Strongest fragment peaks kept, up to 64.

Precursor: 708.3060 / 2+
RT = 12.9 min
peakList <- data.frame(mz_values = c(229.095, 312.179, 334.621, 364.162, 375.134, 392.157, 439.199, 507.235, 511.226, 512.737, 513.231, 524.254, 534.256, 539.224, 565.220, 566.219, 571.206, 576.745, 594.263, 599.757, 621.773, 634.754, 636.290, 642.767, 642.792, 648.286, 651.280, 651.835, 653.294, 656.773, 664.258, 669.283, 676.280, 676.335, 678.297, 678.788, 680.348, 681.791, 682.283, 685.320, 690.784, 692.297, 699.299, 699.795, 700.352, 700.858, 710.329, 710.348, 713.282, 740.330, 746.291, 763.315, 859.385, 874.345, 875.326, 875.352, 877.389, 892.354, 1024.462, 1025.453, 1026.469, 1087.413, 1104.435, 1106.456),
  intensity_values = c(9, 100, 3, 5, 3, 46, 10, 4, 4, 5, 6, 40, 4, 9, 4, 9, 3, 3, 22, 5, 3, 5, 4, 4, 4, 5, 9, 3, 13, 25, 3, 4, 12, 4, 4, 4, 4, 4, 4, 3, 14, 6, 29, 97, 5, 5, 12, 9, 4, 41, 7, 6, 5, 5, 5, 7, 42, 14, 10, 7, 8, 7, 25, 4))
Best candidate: NNYFHSEPDHR, 99%
Modified residues: none; Formula: C61H82N20O20; Matched intensity: 75%; Bond coverage: 8 of 10; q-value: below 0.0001; Protein: Valine--tRNA ligase (valS, A0ABY0LK56); Location: 23-33; Residues whose order the peaks leave open: P8-D9, H10-R11
Peak labels:
mz,ion
229.095,b2+
312.179,y2+
364.162,a3+
375.134,b3-NH3+
392.157,b3+
439.199,y7++
507.235,y4-NH3+
511.226,a4+
512.737,y8++
524.254,y4+
539.224,b4+
594.263,y9++
642.767,y10-NH3++
648.286,a5+
651.280,y10++
653.294,y5+
676.280,b5+
699.299,parent-H2O++
699.795,parent-NH3++
740.330,y6+
746.291,b6-NH3+
763.315,b6+
859.385,y7-H2O+
874.345,b7-H2O+
875.326,b7-NH3+
877.389,y7+
892.354,b7+
1024.462,y8+
1087.413,b9-NH3+
1104.435,b9+

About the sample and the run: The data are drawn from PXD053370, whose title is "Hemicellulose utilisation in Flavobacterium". The sample under study is from Flavobacterium sp. F52. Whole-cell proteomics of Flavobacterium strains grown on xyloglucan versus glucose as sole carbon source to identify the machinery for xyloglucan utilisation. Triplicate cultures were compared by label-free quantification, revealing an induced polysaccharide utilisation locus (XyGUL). Experimental condition: strain: DSM2064 (UW101); material: whole cells; medium: minimal A medium with xyloglucan. Digestion of the proteins employed trypsin. The mass spectrometer was Orbitrap Fusion.